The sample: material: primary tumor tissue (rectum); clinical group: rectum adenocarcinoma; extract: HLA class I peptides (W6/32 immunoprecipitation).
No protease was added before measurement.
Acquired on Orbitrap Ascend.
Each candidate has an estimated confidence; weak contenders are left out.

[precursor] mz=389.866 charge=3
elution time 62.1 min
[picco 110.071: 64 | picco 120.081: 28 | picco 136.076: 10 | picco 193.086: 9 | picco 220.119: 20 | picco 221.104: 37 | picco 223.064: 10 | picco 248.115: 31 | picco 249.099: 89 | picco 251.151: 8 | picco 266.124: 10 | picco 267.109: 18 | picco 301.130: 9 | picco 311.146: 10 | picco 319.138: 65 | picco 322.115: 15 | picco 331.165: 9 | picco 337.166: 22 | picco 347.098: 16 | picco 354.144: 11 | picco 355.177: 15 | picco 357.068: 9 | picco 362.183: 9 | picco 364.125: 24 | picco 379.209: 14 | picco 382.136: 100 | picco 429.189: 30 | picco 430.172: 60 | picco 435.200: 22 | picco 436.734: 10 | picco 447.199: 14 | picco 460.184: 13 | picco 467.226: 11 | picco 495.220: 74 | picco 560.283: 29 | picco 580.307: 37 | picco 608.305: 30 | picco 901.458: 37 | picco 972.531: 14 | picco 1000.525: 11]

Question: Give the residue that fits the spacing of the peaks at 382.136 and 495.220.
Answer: The gap comes to 113.084. The residue that fits is leucine or isoleucine (L/I), residue mass 113.084.

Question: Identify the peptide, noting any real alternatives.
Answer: DEHLLIQHY (99%)

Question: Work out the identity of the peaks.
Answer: 110.071 -> immonium H, 136.076 -> immonium Y, 248.115 -> b4++, 249.099 -> internal EH-H2O, 251.151 -> internal HL, 266.124 -> internal QH, 267.109 -> internal EH, 301.130 -> y2-H2O+, 319.138 -> y2+, 354.144 -> a3+, 364.125 -> b3-H2O+, 379.209 -> internal IQH, 382.136 -> b3+, 429.189 -> y3-H2O+, 430.172 -> y3-NH3+, 447.199 -> y3+, 467.226 -> a4+, 495.220 -> b4+, 560.283 -> y4+, 580.307 -> a5+, 608.305 -> b5+